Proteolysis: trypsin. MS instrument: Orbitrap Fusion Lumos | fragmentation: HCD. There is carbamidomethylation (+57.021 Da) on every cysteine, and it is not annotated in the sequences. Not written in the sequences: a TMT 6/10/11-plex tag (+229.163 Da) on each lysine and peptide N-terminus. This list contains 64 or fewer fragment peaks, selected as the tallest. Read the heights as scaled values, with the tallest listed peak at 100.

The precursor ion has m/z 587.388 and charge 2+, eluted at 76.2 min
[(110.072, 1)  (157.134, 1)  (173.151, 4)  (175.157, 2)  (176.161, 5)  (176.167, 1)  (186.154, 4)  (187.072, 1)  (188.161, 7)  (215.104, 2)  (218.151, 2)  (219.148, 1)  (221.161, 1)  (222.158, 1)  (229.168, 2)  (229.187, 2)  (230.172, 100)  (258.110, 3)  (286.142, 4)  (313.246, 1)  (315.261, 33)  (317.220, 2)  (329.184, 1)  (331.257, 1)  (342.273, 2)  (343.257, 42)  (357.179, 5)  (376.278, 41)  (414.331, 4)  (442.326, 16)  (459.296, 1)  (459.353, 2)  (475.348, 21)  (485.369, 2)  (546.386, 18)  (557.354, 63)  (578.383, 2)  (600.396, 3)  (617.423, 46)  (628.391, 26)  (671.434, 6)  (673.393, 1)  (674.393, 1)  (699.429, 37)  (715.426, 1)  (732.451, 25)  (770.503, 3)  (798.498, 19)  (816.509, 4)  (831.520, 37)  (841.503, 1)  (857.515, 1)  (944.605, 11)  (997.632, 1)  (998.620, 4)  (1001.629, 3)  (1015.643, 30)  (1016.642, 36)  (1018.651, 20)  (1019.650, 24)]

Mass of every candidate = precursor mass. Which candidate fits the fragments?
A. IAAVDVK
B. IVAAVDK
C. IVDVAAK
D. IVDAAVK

D: IVDAAVK. The b and y ion matches total 6 for A, 6 for B, 8 for C and 12 for D.

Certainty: 99%
Marked peaks:
187.072	internal DA
215.104	internal VD
230.172	tag ion
258.110	internal DAA
286.142	internal VDA
315.261	a1
343.257	b1
357.179	internal VDAA
376.278	y1
414.331	a2
442.326	b2
475.348	y2
546.386	y3
557.354	b3
578.383	p-H2O^2+
600.396	y4-NH3
617.423	y4
628.391	b4
671.434	a5
699.429	b5
715.426	y5-NH3
732.451	y5
770.503	a6
798.498	b6
831.520	y6